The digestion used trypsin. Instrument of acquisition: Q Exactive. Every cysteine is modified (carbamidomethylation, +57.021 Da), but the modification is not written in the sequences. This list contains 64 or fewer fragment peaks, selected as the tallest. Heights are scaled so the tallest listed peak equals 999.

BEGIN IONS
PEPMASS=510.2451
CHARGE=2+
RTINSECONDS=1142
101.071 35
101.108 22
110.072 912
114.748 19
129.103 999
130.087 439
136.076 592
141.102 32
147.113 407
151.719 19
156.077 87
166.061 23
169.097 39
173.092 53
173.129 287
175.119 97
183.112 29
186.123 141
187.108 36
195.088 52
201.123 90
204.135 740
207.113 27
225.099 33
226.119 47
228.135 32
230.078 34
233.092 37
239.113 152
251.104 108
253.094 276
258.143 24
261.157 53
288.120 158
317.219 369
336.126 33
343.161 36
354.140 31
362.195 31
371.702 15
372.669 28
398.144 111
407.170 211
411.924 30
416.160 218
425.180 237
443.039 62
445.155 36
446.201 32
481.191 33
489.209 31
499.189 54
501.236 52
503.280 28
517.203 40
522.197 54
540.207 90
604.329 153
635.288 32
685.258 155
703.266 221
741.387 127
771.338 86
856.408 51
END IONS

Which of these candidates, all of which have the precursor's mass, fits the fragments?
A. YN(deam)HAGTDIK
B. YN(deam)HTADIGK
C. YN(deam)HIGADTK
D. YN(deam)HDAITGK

Pick B, YN(deam)HTADIGK. Tally of matched b and y ions: 5 for A, 10 for B, 5 for C and 6 for D.

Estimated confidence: 99%
Peaks accounted for: 101.108: imm K, 110.072: imm H, 129.103: y1-H2O, 130.087: y1-NH3, 136.076: imm Y, 147.113: y1, 173.092: TA internal, 186.123: y2-H2O, 187.108: y2-NH3, 204.135: y2, 225.099: N(deam)H-CO internal, 239.113: HT internal, 251.104: a2, 253.094: N(deam)H internal, 288.120: TAD internal, 317.219: y3, 354.140: N(deam)HT internal, 362.195: y7-H2O(2+), 398.144: b3-H2O, 416.160: b3, 425.180: N(deam)HTA internal, 489.209: a4, 499.189: b4-H2O, 501.236: precursor-H2O(2+), 503.280: y5, 517.203: b4, 604.329: y6, 685.258: b6-H2O, 703.266: b6, 741.387: y7, 856.408: y8